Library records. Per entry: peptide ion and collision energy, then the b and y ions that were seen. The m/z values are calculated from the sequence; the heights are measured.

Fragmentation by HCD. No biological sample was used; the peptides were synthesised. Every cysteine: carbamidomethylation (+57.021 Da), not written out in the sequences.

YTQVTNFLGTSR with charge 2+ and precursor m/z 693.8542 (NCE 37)
175.119|0.140 = y1,
262.151|0.084 = y2,
265.118|0.108 = b2,
363.199|0.024 = y3,
393.177|0.112 = b3,
420.220|0.432 = y4,
492.245|0.025 = b4,
533.304|0.322 = y5,
593.293|0.007 = b5,
680.373|0.235 = y6,
707.336|0.003 = b6,
794.416|0.336 = y7,
895.463|1.000 = y8,
994.532|0.500 = y9,
1122.590|0.231 = y10,
1223.638|0.041 = y11

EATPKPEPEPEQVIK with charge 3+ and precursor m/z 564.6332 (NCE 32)
147.113|0.070 = y1,
201.087|0.076 = b2,
260.197|0.049 = y2,
302.135|0.020 = b3,
357.213|0.379 = y6^2,
359.265|0.033 = y3,
470.261|0.088 = y8^2,
487.324|0.072 = y4,
583.309|0.049 = y10^2,
616.366|0.070 = y5,
624.335|0.007 = b6,
647.356|0.059 = y11^2,
695.882|0.070 = y12^2,
713.419|1.000 = y6,
746.406|0.082 = y13^2,
753.378|0.031 = b7,
781.925|0.008 = y14^2,
842.462|0.046 = y7,
850.430|0.003 = b8,
939.515|0.130 = y8,
979.473|0.023 = b9,
1068.557|0.005 = y9,
1165.610|0.123 = y10

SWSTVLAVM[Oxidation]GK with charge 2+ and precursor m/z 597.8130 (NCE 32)
147.113|0.086 = y1,
204.134|0.116 = y2,
274.119|1.000 = b2,
351.170|0.446 = y3,
361.151|0.079 = b3,
450.238|0.320 = y4,
462.198|0.018 = b4,
521.275|0.481 = y5,
561.267|0.020 = b5,
634.359|0.764 = y6,
674.351|0.008 = b6,
733.428|0.267 = y7,
834.475|0.241 = y8,
921.507|0.820 = y9

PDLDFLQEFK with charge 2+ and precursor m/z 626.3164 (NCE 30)
147.113|0.166 = y1,
213.087|1.000 = b2,
294.181|0.295 = y2,
326.171|0.265 = b3,
441.198|0.388 = b4,
551.282|0.183 = y4,
588.266|0.154 = b5,
664.366|0.238 = y5,
701.350|0.106 = b6,
811.435|0.450 = y6,
829.409|0.067 = b7,
926.462|0.575 = y7,
958.452|0.087 = b8,
1039.546|0.632 = y8,
1154.573|0.697 = y9

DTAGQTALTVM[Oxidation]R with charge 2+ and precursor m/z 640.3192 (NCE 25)
175.119|0.061 = y1,
217.082|0.170 = b2,
288.119|0.102 = b3,
322.154|0.123 = y2,
345.140|0.166 = b4,
421.223|0.156 = y3,
468.253|0.059 = y8^2,
473.199|0.189 = b5,
496.763|0.025 = y9^2,
522.270|0.559 = y4,
532.282|0.081 = y10^2,
574.247|0.153 = b6,
582.806|0.019 = y11^2,
635.354|0.593 = y5,
645.284|0.104 = b7,
706.392|0.661 = y6,
758.368|0.072 = b8,
807.439|1.000 = y7,
859.416|0.019 = b9,
935.498|0.220 = y8,
958.484|0.010 = b10,
992.519|0.500 = y9,
1063.556|0.156 = y10,
1105.519|0.009 = b11

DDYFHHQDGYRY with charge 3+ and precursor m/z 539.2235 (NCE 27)
182.081|0.066 = y1,
231.061|0.351 = b2,
279.637|0.005 = y4^2,
337.151|0.005 = y5^2,
338.182|0.046 = y2,
394.124|0.137 = b3,
401.180|0.060 = y6^2,
469.709|0.456 = y7^2,
472.188|0.087 = b7^2,
529.702|0.133 = b8^2,
538.239|1.000 = y8^2,
541.193|0.010 = b4,
558.267|0.279 = y4,
611.773|0.870 = y9^2,
673.294|0.179 = y5,
678.252|0.046 = b5,
693.305|0.788 = y10^2,
717.795|0.003 = b11^2,
750.818|0.147 = y11^2,
801.353|0.143 = y6,
815.311|0.048 = b6,
938.411|0.182 = y7,
943.369|0.004 = b7,
1075.470|0.014 = y8

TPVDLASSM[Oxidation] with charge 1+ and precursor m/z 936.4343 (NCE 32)
166.053|0.144 = y1,
199.108|0.148 = b2,
253.085|0.205 = y2,
298.176|0.175 = b3,
340.117|0.141 = y3,
411.154|0.071 = y4,
413.203|1.000 = b4,
524.238|0.043 = y5,
526.287|0.427 = b5,
597.324|0.253 = b6,
684.356|0.058 = b7,
771.388|0.025 = b8,
835.387|0.026 = y8

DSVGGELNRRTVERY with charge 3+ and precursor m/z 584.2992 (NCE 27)
182.081|0.203 = y1,
203.066|0.576 = b2,
302.135|0.110 = b3,
338.182|0.299 = y2,
542.778|0.275 = b10^2,
566.293|0.163 = y4,
603.839|0.277 = y9^2,
667.341|0.298 = y5,
696.871|0.236 = y11^2,
707.358|0.411 = b13^2,
725.381|1.000 = y12^2,
774.916|0.252 = y13^2

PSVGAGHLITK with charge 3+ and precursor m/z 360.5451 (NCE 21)
147.113|0.425 = y1,
185.092|0.358 = b2,
248.160|0.274 = y2,
303.653|0.455 = b7^2,
306.197|0.135 = y5^2,
370.227|0.134 = y7^2,
398.737|0.695 = y8^2,
416.737|0.156 = b9^2,
448.272|0.696 = y9^2,
467.261|0.099 = b10^2,
474.329|0.336 = y4,
491.788|1.000 = y10^2,
606.299|0.130 = b7,
668.409|0.154 = y6,
796.468|0.511 = y8

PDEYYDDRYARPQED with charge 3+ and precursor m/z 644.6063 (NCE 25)
134.045|0.014 = y1,
213.087|0.259 = b2,
263.087|0.009 = y2,
342.130|0.163 = b3,
488.199|0.024 = y4,
505.193|0.067 = b4,
517.754|0.138 = y8^2,
527.709|0.015 = b8^2,
575.268|1.000 = y9^2,
632.781|0.084 = y10^2,
668.256|0.016 = b5,
714.313|0.268 = y11^2,
722.810|0.019 = b11^2,
783.283|0.219 = b6,
795.845|0.315 = y12^2,
835.366|0.008 = b13^2,
860.366|0.702 = y13^2,
878.400|0.011 = y7,
898.310|0.014 = b7,
899.887|0.019 = b14^2,
917.879|1.000 = y14^2

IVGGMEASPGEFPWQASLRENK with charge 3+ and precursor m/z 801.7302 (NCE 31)
147.113|0.091 = y1,
213.160|0.316 = b2,
261.156|0.107 = y2,
270.181|0.076 = b3,
327.203|0.068 = b4,
458.243|0.019 = b5,
546.299|0.056 = y4,
566.299|0.017 = y9^2,
587.286|0.030 = b6,
614.825|0.314 = y10^2,
659.383|0.035 = y5,
688.359|0.187 = y11^2,
746.416|0.123 = y6,
752.881|0.029 = y12^2,
781.392|0.050 = y13^2,
817.453|0.212 = y7,
829.918|1.000 = y14^2,
873.434|0.389 = y15^2,
908.952|0.215 = y16^2,
945.511|0.147 = y8,
973.474|0.249 = y17^2,
1028.472|0.029 = b11,
1038.994|0.085 = y18^2,
1067.505|0.079 = y19^2,
1096.016|0.627 = y20^2,
1131.591|0.097 = y9,
1145.550|0.047 = y21^2,
1228.643|0.452 = y10,
1375.712|0.109 = y11,
1561.776|0.022 = y13,
1658.828|0.167 = y14,
1745.861|0.043 = y15